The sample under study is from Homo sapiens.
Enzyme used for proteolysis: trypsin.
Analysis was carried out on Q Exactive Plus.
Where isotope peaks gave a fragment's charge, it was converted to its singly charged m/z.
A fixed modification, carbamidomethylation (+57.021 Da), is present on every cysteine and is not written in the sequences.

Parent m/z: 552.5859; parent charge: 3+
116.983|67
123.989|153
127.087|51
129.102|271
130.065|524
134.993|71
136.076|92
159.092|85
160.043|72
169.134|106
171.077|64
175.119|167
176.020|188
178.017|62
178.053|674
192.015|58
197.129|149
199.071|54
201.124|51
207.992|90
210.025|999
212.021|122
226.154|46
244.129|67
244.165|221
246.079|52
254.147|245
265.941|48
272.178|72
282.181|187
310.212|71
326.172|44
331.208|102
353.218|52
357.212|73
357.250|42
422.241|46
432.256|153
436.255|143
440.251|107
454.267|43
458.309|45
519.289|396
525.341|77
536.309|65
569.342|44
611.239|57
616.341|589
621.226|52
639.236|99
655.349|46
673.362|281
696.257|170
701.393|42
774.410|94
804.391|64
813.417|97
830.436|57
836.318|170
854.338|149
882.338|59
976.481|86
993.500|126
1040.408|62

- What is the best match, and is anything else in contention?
  (pyro)-QSESSHGWTGPSTGVR [99%]

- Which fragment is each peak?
  - 159.092: imm. W
- 171.077: a2
- 175.119: y1
- 199.071: b2
- 331.208: y3
- 432.256: y4
- 519.289: y5
- 611.239: a6
- 616.341: y6
- 621.226: b6-H2O
- 639.236: b6
- 655.349: y7-H2O
- 673.362: y7
- 696.257: b7
- 774.410: y8
- 854.338: a8
- 882.338: b8
- 1040.408: b10

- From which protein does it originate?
  Filaggrin (FLG, P20930), residues 802 to 817.

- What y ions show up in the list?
  y1, y3, y4, y5, y6, y7 and y8.

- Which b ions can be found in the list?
  b2, b6, b7, b8 and b10.

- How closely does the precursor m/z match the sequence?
  Compared with the calculated m/z (552.5851), the error amounts to +1.4 ppm.